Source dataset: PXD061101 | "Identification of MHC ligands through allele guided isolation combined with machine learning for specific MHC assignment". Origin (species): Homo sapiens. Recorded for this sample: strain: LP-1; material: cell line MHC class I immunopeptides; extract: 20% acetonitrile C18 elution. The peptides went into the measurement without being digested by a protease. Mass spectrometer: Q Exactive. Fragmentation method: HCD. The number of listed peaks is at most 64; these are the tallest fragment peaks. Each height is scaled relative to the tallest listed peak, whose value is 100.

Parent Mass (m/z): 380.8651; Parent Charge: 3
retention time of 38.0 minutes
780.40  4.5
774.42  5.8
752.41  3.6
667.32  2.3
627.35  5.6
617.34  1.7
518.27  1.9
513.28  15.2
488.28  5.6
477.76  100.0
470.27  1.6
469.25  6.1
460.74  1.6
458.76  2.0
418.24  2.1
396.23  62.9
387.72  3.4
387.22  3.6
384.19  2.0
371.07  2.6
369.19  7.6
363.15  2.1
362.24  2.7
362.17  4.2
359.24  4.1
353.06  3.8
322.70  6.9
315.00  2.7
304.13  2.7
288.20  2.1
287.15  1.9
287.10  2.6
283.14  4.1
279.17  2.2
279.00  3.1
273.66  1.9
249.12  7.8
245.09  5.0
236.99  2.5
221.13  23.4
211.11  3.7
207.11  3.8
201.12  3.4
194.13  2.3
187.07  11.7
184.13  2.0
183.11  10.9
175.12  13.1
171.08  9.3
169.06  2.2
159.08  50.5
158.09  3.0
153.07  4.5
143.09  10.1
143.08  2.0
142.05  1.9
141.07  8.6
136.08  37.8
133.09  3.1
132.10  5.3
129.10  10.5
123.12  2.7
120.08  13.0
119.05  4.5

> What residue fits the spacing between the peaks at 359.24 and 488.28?
gap=129.04; residue=glutamate (E); residue mass=129.04

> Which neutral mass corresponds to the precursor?
The m/z less the proton mass (1.00728), all multiplied by 3, is 1139.573 Da.

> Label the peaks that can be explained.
{"y1": 175.12, "y2": 288.20, "y3": 359.24, "y4": 488.28, "y5++": 322.70, "y6++": 396.23, "y7++": 477.76, "y8++": 513.28, "b2": 187.07, "y1-NH3": 158.09, "y4-H2O": 470.27, "y5-NH3": 627.35, "y6-NH3": 774.42, "y6-H2O++": 387.22, "y6-NH3++": 387.72, "y7-NH3++": 469.25, "b2-H2O": 169.06, "a2": 159.08, "imm(F)": 120.08, "imm(Y)": 136.08}

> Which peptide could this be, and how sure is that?
1. DAYFREALR 99%

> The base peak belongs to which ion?
Identity of m/z 477.76: y7++ - the last 7 residues (YFREALR), charge 2+.

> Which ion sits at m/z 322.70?
The peak at m/z 322.70 belongs to y5++, i.e. the last 5 residues (REALR), charge 2+.